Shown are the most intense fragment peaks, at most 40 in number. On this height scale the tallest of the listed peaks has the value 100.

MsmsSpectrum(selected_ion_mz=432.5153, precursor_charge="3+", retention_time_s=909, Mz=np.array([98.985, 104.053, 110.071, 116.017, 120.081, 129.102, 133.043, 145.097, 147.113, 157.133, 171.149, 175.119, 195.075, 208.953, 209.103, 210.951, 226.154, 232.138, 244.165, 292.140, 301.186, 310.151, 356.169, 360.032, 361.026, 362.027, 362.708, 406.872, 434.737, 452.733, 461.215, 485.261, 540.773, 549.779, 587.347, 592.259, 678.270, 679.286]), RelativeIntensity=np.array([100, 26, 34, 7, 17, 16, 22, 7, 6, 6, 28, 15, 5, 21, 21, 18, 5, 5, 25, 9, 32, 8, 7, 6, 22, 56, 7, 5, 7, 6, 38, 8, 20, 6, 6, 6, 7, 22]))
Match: TAHFC(cam)SMC(cam)GPK
Certainty: very high, 99%
Elemental formula: C53H82N16O16S3
Precursor mass error: -1.2 ppm
Share of listed intensity explained: 42%
Bonds covered: 7 of 10
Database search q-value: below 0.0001
From protein: Phosphomethylpyrimidine synthase (thiC, B8GX84)
Residues: 557-567
Protein's organism: Caulobacter vibrioides
Observed mass: 1294.524 Da
Order taken from the database: T1-H3, F4-C5
What each peak is: 104.053 is imm M; 110.071 is imm H; 120.081 is imm F; 129.102 is y1-H2O; 133.043 is imm C(cam); 145.097 is a2; 147.113 is y1; 226.154 is y2-H2O; 244.165 is y2; 292.140 is b3-H2O; 301.186 is y3; 310.151 is b3; 356.169 is AHF internal; 461.215 is y4; 592.259 is y5; 679.286 is y6

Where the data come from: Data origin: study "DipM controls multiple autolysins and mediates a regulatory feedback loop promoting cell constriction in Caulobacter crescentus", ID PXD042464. In terms of species, the sample is from Caulobacter vibrioides. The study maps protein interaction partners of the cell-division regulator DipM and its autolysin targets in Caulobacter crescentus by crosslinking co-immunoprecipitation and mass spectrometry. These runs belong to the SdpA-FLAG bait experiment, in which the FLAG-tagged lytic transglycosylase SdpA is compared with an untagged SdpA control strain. Proteins were subjected to digestion with trypsin. Precursors were fragmented using HCD; instrument: Q Exactive Plus.